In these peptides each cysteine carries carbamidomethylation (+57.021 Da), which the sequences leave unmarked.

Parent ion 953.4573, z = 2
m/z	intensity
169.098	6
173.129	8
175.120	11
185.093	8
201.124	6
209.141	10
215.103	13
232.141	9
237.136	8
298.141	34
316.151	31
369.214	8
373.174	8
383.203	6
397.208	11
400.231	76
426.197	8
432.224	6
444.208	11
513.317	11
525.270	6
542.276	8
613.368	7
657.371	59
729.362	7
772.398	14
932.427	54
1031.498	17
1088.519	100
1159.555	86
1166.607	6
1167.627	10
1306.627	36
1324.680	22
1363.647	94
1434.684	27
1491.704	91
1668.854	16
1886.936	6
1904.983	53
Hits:
* VDTVGAGFAGVCDGSLPAGR (almost certain)
Calculated monoisotopic mass: 1904.9051 Da
Bonds covered: 16 of 19
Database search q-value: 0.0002
Protein's organism: Streptomyces rimosus
Measured neutral mass: 1904.900 Da
Residues whose order the peaks leave open: V1-D2, G14-S15, P17-A18
Fragment matches:
- int PA, 169.098
- int TV-CO, 173.129
- y1, 175.120
- int TV, 201.124
- b2, 215.103
- y2, 232.141
- b3-H2O, 298.141
- b3, 316.151
- int SLPA, 369.214
- int DTVG, 373.174
- y4-NH3, 383.203
- b4-H2O, 397.208
- y4, 400.231
- y5, 513.317
- b6-H2O, 525.270
- y7, 657.371
- b8-H2O, 729.362
- y8, 772.398
- y9, 932.427
- y10, 1031.498
- y11, 1088.519
- y12, 1159.555
- y13, 1306.627
- y14, 1363.647
- y15, 1434.684
- y16, 1491.704

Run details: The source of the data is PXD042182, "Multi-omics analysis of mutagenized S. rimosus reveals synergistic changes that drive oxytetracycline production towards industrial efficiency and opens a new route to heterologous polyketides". Derived from Streptomyces rimosus subsp. rimosus. Recorded for this sample: material: cells. Proteolysis was carried out with trypsin. Run on Q Exactive HF. Processing: isotope clusters collapsed and converted to charge 1; other peaks left as measured.